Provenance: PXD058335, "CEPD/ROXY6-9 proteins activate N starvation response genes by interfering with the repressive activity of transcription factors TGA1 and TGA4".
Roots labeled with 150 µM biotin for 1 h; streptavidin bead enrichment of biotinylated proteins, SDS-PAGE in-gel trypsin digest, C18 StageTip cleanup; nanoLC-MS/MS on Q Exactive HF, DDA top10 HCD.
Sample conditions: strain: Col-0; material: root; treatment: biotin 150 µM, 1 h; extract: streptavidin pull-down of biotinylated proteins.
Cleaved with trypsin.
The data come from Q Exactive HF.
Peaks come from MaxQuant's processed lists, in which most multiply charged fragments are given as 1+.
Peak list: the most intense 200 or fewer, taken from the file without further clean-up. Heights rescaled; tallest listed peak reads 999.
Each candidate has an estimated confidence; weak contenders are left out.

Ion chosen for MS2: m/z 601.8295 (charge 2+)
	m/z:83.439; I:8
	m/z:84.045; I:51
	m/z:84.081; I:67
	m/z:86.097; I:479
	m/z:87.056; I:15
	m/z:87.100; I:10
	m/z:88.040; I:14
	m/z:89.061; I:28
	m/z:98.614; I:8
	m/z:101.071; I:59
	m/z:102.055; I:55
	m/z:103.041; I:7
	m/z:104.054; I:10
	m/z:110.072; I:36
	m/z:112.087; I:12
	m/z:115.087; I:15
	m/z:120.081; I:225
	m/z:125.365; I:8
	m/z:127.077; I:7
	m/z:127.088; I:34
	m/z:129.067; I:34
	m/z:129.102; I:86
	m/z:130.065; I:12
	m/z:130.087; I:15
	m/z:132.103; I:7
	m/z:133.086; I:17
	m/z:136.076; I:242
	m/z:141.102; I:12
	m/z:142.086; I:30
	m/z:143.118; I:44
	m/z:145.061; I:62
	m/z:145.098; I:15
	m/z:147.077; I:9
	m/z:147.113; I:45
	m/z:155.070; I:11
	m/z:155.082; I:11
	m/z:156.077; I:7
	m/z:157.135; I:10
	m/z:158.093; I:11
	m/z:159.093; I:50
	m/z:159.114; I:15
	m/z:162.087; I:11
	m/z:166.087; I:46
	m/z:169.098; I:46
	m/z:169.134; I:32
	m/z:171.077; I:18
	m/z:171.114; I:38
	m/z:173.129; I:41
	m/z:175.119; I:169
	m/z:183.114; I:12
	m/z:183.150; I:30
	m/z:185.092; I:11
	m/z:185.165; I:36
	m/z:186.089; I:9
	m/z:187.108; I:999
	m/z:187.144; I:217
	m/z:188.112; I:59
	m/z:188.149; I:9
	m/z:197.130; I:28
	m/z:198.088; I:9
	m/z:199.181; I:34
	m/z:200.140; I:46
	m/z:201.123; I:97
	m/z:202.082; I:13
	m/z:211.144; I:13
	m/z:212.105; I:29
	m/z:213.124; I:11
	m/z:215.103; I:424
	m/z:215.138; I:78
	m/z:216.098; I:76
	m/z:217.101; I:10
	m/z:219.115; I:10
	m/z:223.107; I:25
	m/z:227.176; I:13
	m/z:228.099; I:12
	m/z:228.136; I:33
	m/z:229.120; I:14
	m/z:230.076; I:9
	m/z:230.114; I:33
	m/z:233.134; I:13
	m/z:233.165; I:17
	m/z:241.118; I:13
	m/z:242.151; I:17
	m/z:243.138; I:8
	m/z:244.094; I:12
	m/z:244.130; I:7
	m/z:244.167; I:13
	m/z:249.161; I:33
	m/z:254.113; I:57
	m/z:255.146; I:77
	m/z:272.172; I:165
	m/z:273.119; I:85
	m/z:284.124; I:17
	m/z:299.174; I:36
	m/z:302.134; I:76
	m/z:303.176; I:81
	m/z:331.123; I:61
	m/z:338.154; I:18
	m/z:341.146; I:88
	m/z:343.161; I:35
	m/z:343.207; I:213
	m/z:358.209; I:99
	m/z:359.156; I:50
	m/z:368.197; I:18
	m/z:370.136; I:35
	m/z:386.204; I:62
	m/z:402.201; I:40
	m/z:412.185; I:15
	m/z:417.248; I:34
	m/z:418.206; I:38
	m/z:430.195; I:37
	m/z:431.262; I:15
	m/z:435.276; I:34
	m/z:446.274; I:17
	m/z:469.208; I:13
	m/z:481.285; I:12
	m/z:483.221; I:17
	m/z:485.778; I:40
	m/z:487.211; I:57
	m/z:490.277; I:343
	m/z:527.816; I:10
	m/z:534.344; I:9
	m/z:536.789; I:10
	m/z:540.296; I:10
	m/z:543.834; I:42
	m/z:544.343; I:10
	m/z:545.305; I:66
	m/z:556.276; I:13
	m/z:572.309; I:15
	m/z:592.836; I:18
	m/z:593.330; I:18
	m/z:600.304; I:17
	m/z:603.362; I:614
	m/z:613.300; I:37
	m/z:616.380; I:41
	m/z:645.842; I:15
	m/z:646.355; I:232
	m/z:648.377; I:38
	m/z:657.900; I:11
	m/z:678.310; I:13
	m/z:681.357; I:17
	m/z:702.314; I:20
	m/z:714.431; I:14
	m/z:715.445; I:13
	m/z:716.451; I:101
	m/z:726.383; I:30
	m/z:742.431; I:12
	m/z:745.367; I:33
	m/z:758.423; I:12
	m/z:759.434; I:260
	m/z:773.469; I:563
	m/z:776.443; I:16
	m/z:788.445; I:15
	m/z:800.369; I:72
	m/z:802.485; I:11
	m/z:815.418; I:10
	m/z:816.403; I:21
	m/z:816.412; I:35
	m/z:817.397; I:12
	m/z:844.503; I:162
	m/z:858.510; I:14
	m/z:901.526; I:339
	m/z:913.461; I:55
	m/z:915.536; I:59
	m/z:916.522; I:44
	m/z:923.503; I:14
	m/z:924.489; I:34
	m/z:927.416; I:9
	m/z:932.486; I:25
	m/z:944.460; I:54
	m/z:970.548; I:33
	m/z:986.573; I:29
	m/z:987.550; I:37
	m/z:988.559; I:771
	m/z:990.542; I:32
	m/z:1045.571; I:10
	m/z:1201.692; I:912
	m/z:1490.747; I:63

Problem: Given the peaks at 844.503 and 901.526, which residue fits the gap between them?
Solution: The interval measures 57.023 and matches glycine (G), residue mass 57.021.

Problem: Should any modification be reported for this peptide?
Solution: No reportable modification.

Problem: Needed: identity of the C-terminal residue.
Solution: It is arginine (R).

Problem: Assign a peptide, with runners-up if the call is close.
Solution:
  DVSGAGILFAPR 99%

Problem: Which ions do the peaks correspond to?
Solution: 175.119 -> y1; 272.172 -> y2; 343.207 -> y3; 490.277 -> y4; 716.451 -> y6; 773.469 -> y7; 844.503 -> y8; 901.526 -> y9; 988.559 -> y10; 215.103 -> b2; 302.134 -> b3; 359.156 -> b4; 430.195 -> b5; 487.211 -> b6; 158.093 -> y1-NH3; 255.146 -> y2-NH3; 970.548 -> y10-H2O; 485.778 -> y10-H2O²⁺; 284.124 -> b3-H2O; 341.146 -> b4-H2O; 412.185 -> b5-H2O; 469.208 -> b6-H2O; 88.040 -> a1; 187.108 -> a2; 402.201 -> a5; 101.071 -> int GA-CO; 129.067 -> int GA; 141.102 -> int AP-CO; 143.118 -> int GI-CO; 145.061 -> int SG; 169.098 -> int AP; 171.114 -> int GI; 186.089 -> int GAG; 198.088 -> int SGA-H2O; 199.181 -> int IL-CO; 216.098 -> int SGA; 219.115 -> int FA; 227.176 -> int IL; 242.151 -> int AGI; 244.130 -> int VSG; 273.119 -> int SGAG; 299.174 -> int GAGI; 86.097 -> imm(L/I); 112.087 -> imm(R-NH3); 120.081 -> imm(F); 87.100 -> imm(L/I) isotope; 188.112 -> a2 isotope; 217.101 -> int SGA isotope

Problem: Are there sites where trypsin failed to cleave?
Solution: There are none.

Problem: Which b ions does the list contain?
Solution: b2, b3, b4, b5 and b6.